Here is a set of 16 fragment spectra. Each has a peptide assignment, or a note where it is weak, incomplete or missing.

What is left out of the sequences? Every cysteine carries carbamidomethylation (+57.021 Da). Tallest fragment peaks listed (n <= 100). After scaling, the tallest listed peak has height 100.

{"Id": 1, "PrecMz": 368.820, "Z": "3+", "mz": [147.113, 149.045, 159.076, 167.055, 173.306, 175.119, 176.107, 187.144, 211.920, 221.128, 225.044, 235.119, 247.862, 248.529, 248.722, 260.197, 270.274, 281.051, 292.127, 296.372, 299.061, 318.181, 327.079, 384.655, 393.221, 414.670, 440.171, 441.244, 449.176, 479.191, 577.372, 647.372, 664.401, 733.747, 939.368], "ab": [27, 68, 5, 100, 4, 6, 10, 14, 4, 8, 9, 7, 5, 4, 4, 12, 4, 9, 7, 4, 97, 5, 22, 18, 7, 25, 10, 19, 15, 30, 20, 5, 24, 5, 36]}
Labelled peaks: no ion series assigned
Call: no peptide assigned

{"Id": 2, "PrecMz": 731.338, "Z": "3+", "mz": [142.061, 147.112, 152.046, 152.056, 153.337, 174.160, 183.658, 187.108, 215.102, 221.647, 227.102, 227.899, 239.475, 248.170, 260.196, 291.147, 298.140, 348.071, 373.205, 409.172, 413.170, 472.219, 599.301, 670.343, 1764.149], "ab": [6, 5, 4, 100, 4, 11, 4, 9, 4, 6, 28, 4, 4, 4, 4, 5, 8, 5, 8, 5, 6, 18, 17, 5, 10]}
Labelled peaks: no ion series assigned
Call: no peptide assigned

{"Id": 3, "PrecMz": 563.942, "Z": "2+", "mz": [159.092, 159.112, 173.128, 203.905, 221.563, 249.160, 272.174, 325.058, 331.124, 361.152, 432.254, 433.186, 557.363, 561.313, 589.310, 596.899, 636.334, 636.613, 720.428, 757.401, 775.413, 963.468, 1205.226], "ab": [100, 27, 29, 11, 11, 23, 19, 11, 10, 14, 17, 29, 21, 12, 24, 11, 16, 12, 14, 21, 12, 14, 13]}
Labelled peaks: no ion series assigned
Call: none found

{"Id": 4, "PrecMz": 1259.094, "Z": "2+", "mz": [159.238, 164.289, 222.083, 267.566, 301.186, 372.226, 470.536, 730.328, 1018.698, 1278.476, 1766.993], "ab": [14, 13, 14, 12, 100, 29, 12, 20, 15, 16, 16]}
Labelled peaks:
730.328: b6
Call: AFSYNFNVITCESCKAFFRR - low

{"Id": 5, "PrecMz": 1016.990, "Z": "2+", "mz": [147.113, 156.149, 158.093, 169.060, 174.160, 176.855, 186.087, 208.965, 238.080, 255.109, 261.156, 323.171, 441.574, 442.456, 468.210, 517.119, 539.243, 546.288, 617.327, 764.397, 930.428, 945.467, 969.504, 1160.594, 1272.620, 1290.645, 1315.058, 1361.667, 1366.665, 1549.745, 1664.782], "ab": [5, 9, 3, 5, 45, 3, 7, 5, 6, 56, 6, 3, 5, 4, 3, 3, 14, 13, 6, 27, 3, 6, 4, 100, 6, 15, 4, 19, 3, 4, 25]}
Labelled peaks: no ion series assigned
Call: none found

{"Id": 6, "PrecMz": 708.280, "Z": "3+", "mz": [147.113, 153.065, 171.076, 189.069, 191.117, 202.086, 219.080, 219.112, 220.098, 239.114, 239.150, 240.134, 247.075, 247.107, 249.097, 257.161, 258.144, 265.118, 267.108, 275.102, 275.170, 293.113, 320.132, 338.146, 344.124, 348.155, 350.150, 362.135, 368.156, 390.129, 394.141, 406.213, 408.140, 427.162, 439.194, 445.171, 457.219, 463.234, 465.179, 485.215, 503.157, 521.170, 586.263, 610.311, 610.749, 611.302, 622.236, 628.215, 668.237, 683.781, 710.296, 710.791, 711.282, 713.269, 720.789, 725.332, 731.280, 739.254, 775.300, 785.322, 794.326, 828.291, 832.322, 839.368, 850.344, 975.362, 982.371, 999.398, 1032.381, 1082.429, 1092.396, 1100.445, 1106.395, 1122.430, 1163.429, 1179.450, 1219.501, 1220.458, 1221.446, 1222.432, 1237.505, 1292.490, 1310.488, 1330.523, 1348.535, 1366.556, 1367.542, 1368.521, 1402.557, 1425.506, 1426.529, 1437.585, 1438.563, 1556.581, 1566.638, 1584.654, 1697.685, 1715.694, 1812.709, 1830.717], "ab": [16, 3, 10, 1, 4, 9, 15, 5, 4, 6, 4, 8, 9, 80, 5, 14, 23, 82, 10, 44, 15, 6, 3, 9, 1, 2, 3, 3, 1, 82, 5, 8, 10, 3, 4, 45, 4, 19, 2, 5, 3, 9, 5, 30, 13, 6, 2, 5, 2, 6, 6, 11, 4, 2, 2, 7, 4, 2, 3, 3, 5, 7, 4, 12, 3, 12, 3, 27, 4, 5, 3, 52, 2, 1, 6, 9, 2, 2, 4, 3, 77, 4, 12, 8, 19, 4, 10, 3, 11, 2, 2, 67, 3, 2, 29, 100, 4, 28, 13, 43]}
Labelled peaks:
147.113: y1 +K
275.170: y2 +Q
406.213: y3 +M
463.234: y4 +G
610.311: y5 +F
725.332: y6 +D
839.368: y7 +N
999.398: y8 +C
1100.445: y9 +T
1237.505: y10 +H
1366.556: y11 +E
683.781: y11^2
1437.585: y12 +A
1584.654: y13 +F
1715.694: y14 +M
1830.717: y15 +D
293.113: b2 +EY
408.140: b3 +D
257.161: y2-H2O
258.144: y2-NH3
982.371: y8-NH3
1082.429: y9-H2O
1219.501: y10-H2O
610.749: y10-NH3^2
1348.535: y11-H2O
710.296: y12-H2O^2
710.791: y12-NH3^2
1566.638: y13-H2O
1697.685: y14-H2O
1812.709: y15-H2O
275.102: b2-H2O
390.129: b3-H2O
521.170: b4-H2O
668.237: b5-H2O
265.118: a2
189.069: internal-GM
191.117: internal-FA-CO
219.080: internal-DM-CO
219.112: internal-FA
239.114: internal-HT
247.075: internal-DM
249.097: internal-EH-H2O
267.108: internal-EH
320.132: internal-AEH-H2O
338.146: internal-AEH
348.155: internal-FAE
350.150: internal-MFA
368.156: internal-EHT
394.141: internal-DMF
439.194: internal-AEHT
465.179: internal-DMFA
485.215: internal-FAEH
Call: EYDMFAEHTCNDFGMQK - high
Elemental formula: C90H127N23O31S3; Protein: Propionyl-CoA carboxylase beta chain, mitochondrial (pccb-1, Q20676); Residues: 79-95

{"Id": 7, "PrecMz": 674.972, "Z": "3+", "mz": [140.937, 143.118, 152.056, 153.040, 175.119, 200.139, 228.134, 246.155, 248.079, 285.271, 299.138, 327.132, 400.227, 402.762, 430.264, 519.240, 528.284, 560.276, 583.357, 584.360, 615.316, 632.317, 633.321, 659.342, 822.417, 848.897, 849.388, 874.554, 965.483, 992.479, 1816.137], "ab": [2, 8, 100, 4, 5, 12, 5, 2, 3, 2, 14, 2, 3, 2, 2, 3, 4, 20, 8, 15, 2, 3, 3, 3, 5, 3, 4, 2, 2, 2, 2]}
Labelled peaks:
175.119: y1 +R
519.240: y4 +SCP
632.317: y5 +I
965.483: y8 +YAV
848.897: y14^2
327.132: b2 +YY
299.138: a2
Call: YYTYDNTHYAVISCPR - fairly high
Elemental formula: C91H127N23O28S; Protein: Candidate secreted effector protein (y62h9a.3, Q9XWT5); Residues: 123-138

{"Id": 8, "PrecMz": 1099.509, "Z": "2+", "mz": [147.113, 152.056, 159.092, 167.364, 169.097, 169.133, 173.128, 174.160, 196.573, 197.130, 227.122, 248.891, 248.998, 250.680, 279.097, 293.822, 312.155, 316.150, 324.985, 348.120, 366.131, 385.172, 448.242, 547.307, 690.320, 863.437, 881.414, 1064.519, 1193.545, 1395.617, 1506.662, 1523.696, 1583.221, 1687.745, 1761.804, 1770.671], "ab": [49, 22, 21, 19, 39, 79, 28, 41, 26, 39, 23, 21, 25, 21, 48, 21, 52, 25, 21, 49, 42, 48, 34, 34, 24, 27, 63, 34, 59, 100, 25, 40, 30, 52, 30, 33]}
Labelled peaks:
147.113: y1 +K
448.242: y4 +AET
547.307: y5 +V
1064.519: y10
1193.545: y11 +E
1395.617: y13 +AM
1523.696: y14 +Q
316.150: b3 +SID
1506.662: y14-NH3
173.128: a2
312.155: internal-DPV
Call: SIDPVYQAMETSEAEVAETK - fairly high
Elemental formula: C93H148N22O37S; Protein: E3 ubiquitin-protein ligase RBBP6 (rbpl-1, O62235); Residues: 702-721

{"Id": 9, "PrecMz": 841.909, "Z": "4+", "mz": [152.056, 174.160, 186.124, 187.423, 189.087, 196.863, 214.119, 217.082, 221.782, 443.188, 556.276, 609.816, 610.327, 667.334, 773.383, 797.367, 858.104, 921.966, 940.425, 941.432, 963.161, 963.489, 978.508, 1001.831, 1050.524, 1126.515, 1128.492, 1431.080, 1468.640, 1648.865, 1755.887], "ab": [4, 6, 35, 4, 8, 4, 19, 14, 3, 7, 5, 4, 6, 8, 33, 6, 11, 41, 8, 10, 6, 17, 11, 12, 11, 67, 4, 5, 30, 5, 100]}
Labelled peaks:
609.816: y10^2
667.334: y11^2 +D
773.383: y13^2 +PD
1755.887: y15 +PI
921.966: y16^2 +S
978.508: y17^2 +L
217.082: b2 +SE
189.087: a2
Call: SEFDSLDSRSDGLLSPIPDDSTLSEEQLRR - low

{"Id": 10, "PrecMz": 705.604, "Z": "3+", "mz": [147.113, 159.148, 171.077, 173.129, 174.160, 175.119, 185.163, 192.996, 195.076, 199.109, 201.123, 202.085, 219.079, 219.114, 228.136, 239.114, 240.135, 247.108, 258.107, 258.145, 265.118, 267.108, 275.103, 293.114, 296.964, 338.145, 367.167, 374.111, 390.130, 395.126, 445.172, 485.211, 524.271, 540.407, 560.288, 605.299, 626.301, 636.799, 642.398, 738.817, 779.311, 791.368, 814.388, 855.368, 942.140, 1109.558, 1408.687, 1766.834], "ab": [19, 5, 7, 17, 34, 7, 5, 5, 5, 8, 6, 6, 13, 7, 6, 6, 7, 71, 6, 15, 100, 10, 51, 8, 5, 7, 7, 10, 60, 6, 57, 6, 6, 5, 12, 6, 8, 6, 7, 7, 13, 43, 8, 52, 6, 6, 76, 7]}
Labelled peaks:
175.119: y1 +R
791.368: y9
219.079: b2 +MS
Call: MSTSHSDESCSDGDSSGGGVR - low

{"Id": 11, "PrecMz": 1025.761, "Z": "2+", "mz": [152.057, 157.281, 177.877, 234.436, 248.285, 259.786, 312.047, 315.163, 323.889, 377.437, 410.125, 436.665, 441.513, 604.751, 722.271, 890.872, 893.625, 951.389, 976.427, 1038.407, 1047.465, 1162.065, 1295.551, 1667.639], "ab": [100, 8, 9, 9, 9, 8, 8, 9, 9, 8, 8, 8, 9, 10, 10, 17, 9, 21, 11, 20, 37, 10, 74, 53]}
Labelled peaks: no ion series assigned
Call: not identified

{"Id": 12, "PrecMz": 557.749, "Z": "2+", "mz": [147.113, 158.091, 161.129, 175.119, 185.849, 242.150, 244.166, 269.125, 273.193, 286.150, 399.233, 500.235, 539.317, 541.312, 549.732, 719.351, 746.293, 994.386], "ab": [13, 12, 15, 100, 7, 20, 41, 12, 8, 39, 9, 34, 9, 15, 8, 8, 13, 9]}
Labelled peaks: no ion series assigned
Call: none found

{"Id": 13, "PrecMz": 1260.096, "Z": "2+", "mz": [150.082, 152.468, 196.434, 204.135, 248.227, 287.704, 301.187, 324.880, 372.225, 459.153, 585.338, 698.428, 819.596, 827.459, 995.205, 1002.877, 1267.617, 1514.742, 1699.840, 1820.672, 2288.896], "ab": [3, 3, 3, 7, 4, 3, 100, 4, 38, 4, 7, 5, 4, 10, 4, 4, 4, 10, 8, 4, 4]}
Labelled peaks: no ion series assigned
Call: no peptide assigned

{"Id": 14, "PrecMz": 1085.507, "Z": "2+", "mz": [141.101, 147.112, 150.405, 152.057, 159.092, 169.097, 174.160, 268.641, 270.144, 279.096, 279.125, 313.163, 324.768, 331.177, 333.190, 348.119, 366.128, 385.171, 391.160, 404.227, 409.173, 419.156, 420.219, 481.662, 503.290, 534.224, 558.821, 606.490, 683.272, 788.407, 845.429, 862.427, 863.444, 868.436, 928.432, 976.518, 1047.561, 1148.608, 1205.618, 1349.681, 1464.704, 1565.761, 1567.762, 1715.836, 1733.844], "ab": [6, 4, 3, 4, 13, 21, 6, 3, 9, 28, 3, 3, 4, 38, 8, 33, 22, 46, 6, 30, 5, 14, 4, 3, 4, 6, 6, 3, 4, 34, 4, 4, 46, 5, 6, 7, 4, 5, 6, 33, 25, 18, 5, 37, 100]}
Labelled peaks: no ion series assigned
Call: unidentified

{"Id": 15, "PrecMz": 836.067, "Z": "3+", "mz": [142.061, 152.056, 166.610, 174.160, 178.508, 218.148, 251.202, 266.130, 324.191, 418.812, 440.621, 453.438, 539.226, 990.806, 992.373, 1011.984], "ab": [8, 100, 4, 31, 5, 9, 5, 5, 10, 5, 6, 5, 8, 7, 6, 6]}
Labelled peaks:
218.148: y2 +AK
324.191: b3 +(-17.03)-QVL
Call: (-17.03)-QVLSANAEHFAQIESAHEDIDAK - low

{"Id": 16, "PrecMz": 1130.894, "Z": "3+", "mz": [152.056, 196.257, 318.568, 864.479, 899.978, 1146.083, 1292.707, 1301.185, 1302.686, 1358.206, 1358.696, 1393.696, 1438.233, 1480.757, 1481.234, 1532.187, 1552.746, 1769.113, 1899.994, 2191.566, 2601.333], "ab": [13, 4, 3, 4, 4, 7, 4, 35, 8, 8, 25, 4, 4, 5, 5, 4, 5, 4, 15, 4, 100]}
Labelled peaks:
864.479: y17^2
899.978: y18^2 +A
1899.994: y19 +T
1146.083: y22^2 +EYV
2601.333: y25 +PNV
1301.185: y25^2
1358.206: y26^2 +N
1393.696: y27^2 +A
1480.757: y29^2 +SS
1552.746: y31^2 +GS
Call: GTQGSSSANPNVEYVTASPNSPRPLPGPVAEGPR - fairly high
Elemental formula: C144H228N44O51; Protein: Signal recognition particle subunit SRP72 (srpa-72, P91240); Residues: 584-617

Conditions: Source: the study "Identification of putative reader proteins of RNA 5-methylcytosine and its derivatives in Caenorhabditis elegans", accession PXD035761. The biological material was derived from Caenorhabditis elegans. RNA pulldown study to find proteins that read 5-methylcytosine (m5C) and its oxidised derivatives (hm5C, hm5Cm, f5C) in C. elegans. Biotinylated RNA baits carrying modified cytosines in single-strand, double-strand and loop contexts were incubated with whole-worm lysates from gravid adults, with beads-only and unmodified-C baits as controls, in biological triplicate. Protease: trypsin. The experiment used Q Exactive as its mass spectrometer. Peaks come from MaxQuant's processed lists, in which most multiply charged fragments are given as 1+.